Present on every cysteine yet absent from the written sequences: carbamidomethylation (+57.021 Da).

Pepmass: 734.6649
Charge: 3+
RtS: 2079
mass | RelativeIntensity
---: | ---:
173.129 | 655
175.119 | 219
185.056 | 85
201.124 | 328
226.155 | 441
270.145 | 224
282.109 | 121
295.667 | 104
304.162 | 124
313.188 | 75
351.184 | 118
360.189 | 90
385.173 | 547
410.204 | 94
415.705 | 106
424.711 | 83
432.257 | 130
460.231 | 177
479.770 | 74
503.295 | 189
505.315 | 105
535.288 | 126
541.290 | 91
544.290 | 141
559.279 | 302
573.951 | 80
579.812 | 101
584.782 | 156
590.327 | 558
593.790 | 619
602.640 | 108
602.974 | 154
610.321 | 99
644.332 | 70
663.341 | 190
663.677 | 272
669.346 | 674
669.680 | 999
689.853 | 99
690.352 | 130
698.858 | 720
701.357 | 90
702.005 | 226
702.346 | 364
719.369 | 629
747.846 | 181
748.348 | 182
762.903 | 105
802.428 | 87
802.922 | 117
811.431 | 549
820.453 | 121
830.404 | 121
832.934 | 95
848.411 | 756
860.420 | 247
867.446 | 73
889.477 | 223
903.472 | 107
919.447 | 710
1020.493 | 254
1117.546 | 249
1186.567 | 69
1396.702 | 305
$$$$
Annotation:
173.13 → a2
175.12 → y1
201.12 → b2
226.16 → int. PK
270.15 → b3-H3PO4
295.67 → y5²⁺
304.16 → y2
351.18 → y6-H2O²⁺
360.19 → y6²⁺
385.17 → b4-H3PO4
415.71 → y7-H2O²⁺
424.71 → y7²⁺
432.26 → y3
460.23 → y8²⁺
503.30 → y4
559.28 → y10²⁺
590.33 → y5
593.79 → y11-H3PO4²⁺
610.32 → b6-H3PO4
698.86 → y13-H3PO4²⁺
701.36 → y6-H2O
702.01 → precursor-H3PO4³⁺
702.35 → y6-NH3
719.37 → y6
747.85 → y13²⁺
748.35 → y13²⁺ iso1
762.90 → y14-H3PO4²⁺
811.43 → y15-H3PO4²⁺
820.45 → b8-H3PO4
830.40 → y7-H2O
848.41 → y7
860.42 → y15²⁺
919.45 → y8
1020.49 → y9
1117.55 → y10
1186.57 → y11-H3PO4
1396.70 → y13-H3PO4
Peptide: SLS[Phospho]DPKPLS[Phospho]PTAEESAKER (90%); or S[Phospho]LSDPKPLS[Phospho]PTAEESAKER (5%)
Same sequence; the site is what is uncertain.
Formula: C86H146N24O39P2
Monoisotopic mass: 2200.9654 Da
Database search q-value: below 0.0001
Source protein: Protein bassoon (Bsn, O88737)
Location: 2858-2876
Organism: Mus musculus
Observed mass: 2200.973 Da
Order not fixed by the main ion series: S1-L2, S3-D4, P5-K6, P7-S9

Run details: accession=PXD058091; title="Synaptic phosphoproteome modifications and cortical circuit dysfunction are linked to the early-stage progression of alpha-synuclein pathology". Sample source (organism): Mus musculus. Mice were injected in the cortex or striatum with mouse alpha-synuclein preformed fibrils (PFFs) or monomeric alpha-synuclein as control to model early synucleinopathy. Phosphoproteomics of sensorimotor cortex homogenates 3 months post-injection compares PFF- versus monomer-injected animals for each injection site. Sample conditions: strain: C57; material: sensorimotor cortex homogenate; treatment: monomeric alpha-synuclein (control); time: 3 months post-injection; extract: phosphopeptide enrichment (PolyMAC). The digestion used trypsin. Instrument: Orbitrap Fusion Lumos (fragmentation by HCD).